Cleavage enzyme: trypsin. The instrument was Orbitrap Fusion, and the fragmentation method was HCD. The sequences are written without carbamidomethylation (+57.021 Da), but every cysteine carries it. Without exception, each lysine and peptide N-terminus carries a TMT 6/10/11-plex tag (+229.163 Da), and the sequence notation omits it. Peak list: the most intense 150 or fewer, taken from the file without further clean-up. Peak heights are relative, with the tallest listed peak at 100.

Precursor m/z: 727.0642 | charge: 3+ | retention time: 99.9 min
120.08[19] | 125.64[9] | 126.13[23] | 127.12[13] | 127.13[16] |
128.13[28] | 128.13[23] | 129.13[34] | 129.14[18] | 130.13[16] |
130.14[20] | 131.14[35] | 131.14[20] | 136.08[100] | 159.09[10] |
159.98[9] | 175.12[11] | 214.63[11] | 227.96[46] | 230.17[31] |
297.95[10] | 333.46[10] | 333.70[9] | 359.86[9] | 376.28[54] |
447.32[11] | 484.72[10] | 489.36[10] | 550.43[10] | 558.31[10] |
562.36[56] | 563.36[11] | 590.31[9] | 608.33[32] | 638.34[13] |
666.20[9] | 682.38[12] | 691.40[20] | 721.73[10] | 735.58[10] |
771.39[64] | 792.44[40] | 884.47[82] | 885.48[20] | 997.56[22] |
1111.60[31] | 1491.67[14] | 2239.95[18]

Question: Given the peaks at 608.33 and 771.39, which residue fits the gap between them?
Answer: The gap is 163.06, which matches tyrosine (Y), residue mass 163.06.

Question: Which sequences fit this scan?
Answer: YNTYLLNYLTEWK 0.99

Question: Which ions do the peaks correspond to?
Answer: {"376.28": "y1", "562.36": "y2", "691.40": "y3", "792.44": "y4", "558.31": "y11^3", "608.33": "b3", "771.39": "b4", "884.47": "b5", "997.56": "b6", "1111.60": "b7", "590.31": "b3-H2O", "136.08": "immonium Y", "159.09": "immonium W", "230.17": "whole tag", "126.13": "reporter", "127.12": "reporter", "127.13": "reporter", "128.13": "reporter", "128.13": "reporter", "129.13": "reporter", "129.14": "reporter", "130.13": "reporter", "130.14": "reporter", "131.14": "reporter", "131.14": "reporter", "563.36": "y2+i", "885.48": "b5+i"}